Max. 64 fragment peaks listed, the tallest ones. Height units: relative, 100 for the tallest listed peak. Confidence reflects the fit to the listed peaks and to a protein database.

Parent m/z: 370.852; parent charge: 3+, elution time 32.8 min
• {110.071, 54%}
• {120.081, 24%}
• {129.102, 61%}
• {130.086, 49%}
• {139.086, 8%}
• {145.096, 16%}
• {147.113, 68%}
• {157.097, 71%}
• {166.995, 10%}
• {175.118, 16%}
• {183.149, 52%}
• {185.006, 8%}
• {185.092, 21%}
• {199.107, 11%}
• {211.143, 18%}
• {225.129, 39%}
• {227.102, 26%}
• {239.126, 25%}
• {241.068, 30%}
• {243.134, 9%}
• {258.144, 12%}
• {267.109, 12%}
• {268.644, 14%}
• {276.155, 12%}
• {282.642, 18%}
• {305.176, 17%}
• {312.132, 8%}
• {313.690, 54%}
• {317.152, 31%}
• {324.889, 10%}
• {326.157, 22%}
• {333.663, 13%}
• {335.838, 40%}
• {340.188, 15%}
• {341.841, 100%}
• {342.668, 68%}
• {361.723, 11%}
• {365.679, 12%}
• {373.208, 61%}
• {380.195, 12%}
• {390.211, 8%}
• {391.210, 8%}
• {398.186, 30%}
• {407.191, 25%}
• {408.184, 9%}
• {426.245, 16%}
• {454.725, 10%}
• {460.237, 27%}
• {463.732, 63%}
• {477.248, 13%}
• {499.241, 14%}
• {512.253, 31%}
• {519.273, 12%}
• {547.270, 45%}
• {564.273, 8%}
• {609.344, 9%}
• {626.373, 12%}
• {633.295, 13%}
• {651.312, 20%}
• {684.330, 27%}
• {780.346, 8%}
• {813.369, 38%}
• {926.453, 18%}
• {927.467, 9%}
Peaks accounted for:
  110.071 Imm-H
  129.102 y1-H2O
  130.086 y1-NH3
  147.113 y1
  157.097 a2
  183.149 PL-CO internal
  185.092 b2
  199.107 PE-CO internal
  211.143 PL internal
  227.102 PE internal
  243.134 LE internal
  258.144 y2-H2O
  267.109 EH internal
  276.155 y2
  282.642 b5^2+
  312.132 HSS internal
  317.152 b6-H2O^2+
  326.157 b6^2+
  333.663 y6-H2O^2+
  340.188 PLE internal
  341.841 y9^3+
  342.668 y6^2+
  373.208 y3
  380.195 LEH internal
  398.186 y7-H2O^2+
  407.191 y7^2+
  454.725 y8-H2O^2+
  460.237 y4
  463.732 y8^2+
  477.248 PLEH internal
  512.253 y9^2+
  547.270 y5
  564.273 b5
  633.295 b6-H2O
  651.312 b6
  684.330 y6
  813.369 y7
  926.453 y8
Plausible peptides:
* SPLEHSSPEK (confident)
PTMs: none | Formula: C47H75N13O18 | Theoretical neutral mass: 1109.5353 Da | Matched intensity: 73% | Protein match: Unconventional myosin-IXb (MYO9B, Q13459) | Residues: 1109-1118 | Protein's organism: Homo sapiens | Measured neutral mass: 1109.534 Da

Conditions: Taxon: Homo sapiens. The sample was digested using trypsin. How were the ions fragmented? By HCD.